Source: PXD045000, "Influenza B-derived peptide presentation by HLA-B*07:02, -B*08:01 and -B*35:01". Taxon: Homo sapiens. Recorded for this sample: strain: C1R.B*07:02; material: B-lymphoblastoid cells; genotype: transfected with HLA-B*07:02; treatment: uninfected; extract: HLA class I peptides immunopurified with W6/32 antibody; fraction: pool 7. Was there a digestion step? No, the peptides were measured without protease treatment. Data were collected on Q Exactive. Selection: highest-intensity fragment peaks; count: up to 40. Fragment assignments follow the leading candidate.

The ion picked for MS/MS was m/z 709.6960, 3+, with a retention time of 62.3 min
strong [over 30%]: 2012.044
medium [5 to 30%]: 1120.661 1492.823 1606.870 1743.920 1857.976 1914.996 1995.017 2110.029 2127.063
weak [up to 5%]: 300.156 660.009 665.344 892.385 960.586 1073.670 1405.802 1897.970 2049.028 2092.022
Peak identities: 2012.044 y17; 1995.017 y17-NH3; 1743.920 y14; 1914.996 y16; 1606.870 y13; 2127.063 precursor; 1120.661 y8; 1857.976 y15; 1492.823 y12; 1897.970 y16-NH3; 892.385 b9; 1405.802 y11
Match: DPGNHNSGIDLLRTYLWR
Match confidence: 99%
Mods: none | Chemical formula: C94H143N29O28 | Theoretical neutral mass: 2126.0657 Da | Intensity explained: 89% | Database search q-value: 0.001 | Organism: Homo sapiens | Observed mass: 2126.066 Da